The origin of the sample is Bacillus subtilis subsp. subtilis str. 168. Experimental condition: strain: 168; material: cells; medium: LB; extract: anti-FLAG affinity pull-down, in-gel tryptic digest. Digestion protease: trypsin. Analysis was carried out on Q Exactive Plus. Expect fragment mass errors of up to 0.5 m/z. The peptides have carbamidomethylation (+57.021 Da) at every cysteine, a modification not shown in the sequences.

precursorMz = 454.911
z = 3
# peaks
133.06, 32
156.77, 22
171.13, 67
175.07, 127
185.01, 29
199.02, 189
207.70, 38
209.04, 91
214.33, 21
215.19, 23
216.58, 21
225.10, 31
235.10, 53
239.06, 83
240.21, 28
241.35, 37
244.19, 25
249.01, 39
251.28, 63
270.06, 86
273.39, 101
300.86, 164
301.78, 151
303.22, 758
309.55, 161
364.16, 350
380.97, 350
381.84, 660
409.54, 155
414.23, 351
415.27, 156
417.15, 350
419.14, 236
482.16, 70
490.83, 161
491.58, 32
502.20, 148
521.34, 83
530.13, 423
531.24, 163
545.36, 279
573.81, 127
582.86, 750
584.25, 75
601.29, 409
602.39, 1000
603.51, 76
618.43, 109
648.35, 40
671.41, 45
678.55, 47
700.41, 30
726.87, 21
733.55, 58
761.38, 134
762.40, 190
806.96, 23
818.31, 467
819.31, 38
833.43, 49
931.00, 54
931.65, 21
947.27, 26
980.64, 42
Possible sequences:
#1 VVALFACGLEQR (prob. 0.99)
Formula: C60H99N17O17S | Matched intensity: 67% | Cleavages seen: 10 of 11 | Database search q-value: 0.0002 | Protein match: DNA topoisomerase 4 subunit A (parC, Q45066) | Position in protein: 746-757 | Order taken from the database: none
Labelled peaks:
175.07 y1
303.22 y2
216.58 y3++
545.36 y4
273.39 y4++
602.39 y5
762.40 y6
381.84 y6++
833.43 y7
417.15 y7++
490.83 y8++
582.86 y10++
199.02 b2
270.06 b3
530.13 b5
601.29 b6
761.38 b7
818.31 b8
409.54 b8++
931.65 b9
584.25 y5-H2O
573.81 y10-H2O++
171.13 a2
531.24 b5 iso1
603.51 y5 iso1
819.31 b8 iso1